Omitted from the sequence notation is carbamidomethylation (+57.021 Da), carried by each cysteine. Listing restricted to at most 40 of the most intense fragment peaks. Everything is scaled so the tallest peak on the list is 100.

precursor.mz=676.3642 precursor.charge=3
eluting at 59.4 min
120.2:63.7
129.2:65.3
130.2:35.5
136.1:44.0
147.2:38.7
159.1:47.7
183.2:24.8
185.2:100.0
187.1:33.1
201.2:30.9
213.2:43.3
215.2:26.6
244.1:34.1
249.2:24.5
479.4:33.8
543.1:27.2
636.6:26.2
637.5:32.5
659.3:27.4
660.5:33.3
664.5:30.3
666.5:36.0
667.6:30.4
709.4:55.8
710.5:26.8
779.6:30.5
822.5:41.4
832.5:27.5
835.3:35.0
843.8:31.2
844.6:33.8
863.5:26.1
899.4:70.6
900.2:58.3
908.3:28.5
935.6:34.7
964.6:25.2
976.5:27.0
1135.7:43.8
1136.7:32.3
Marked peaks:
ion	m/z
y1+	147.2
y4+	479.4
y6+	709.4
y7+	822.5
y8+	935.6
y10+	1135.7
y14++	779.6
y15++	843.8
y16++	908.3
y17++	964.6
b2+	213.2
y1-H2O+	129.2
a2+	185.2
F immonium	120.2
y10+ M+1	1136.7
Putative peptide: VLQEGDLHSLLITEGQFK (99%)
Mods: none
Elemental formula: C91H147N23O29
Calculated monoisotopic mass: 2026.0735 Da
Backbone bonds with an ion: 10 of 17
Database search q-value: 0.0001
Protein: non-specific serine/threonine protein kinase (A0A913YCT5)
Residues: 15625-15642
Precursor neutral mass: 2026.071 Da

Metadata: Material from Exaiptasia diaphana was analysed. Experimental condition: material: host tissue fraction (symbionts removed). Digestion of the proteins employed trypsin. The mass spectrometer used was Orbitrap Fusion Lumos, with HCD as the fragmentation method. MS2 resolution: low (0.5 m/z tolerance).